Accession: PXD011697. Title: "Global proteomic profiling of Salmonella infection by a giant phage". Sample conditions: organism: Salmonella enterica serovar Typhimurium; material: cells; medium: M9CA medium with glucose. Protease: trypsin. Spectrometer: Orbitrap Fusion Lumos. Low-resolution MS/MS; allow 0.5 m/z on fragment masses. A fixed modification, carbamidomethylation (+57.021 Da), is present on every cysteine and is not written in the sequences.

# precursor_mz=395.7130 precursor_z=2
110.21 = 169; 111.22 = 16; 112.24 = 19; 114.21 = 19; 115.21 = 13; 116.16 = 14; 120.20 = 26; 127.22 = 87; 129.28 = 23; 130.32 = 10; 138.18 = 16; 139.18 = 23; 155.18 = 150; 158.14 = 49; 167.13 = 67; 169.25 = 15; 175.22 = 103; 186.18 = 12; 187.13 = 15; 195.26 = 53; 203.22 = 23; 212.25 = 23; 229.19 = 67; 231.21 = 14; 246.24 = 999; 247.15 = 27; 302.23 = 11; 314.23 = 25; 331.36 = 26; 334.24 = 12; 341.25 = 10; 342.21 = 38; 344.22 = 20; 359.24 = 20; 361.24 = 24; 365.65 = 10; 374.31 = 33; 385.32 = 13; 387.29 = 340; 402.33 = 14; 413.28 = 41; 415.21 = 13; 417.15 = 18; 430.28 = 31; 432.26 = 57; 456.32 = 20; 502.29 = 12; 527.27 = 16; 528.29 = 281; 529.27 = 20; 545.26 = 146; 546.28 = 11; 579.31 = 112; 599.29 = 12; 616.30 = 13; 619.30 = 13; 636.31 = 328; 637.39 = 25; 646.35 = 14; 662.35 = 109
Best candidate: [Delta:H(2)C(2)]-KGFADAR, probability 90%
Theoretical neutral mass: 789.4133 Da; Mass error: -2.4 ppm; Backbone bonds with an ion: 6 of 6; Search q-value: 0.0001
Assigned peaks:
110.21 = 169 [none]; 111.22 = 16 [none]; 112.24 = 19 [none]; 114.21 = 19 [none]; 115.21 = 13 [none]; 116.16 = 14 [none]; 120.20 = 26 [immonium F]; 127.22 = 87 [a(1)]; 129.28 = 23 [none]; 130.32 = 10 [none]; 138.18 = 16 [none]; 139.18 = 23 [none]; 155.18 = 150 [b(1)]; 158.14 = 49 [y(1)-17]; 167.13 = 67 [none]; 169.25 = 15 [none]; 175.22 = 103 [y(1)]; 186.18 = 12 [none]; 187.13 = 15 [none]; 195.26 = 53 [b(2)-17]; 203.22 = 23 [none]; 212.25 = 23 [b(2)]; 229.19 = 67 [y(2)-17]; 231.21 = 14 [none]; 246.24 = 999 [y(2)]; 247.15 = 27 [none]; 302.23 = 11 [none]; 314.23 = 25 [none]; 331.36 = 26 [a(3)]; 334.24 = 12 [none]; 341.25 = 10 [none]; 342.21 = 38 [b(3)-17]; 344.22 = 20 [none]; 359.24 = 20 [b(3)]; 361.24 = 24 [y(3)]; 365.65 = 10 [none]; 374.31 = 33 [none]; 385.32 = 13 [none]; 387.29 = 340 [none]; 402.33 = 14 [none]; 413.28 = 41 [b(4)-17]; 415.21 = 13 [none]; 417.15 = 18 [none]; 430.28 = 31 [b(4)]; 432.26 = 57 [y(4)]; 456.32 = 20 [none]; 502.29 = 12 [none]; 527.27 = 16 [none]; 528.29 = 281 [b(5)-17]; 529.27 = 20 [b(5)-17 isotope]; 545.26 = 146 [b(5)]; 546.28 = 11 [b(5) isotope]; 579.31 = 112 [y(5)]; 599.29 = 12 [none]; 616.30 = 13 [none]; 619.30 = 13 [none]; 636.31 = 328 [y(6)]; 637.39 = 25 [y(6) isotope]; 646.35 = 14 [none]; 662.35 = 109 [none]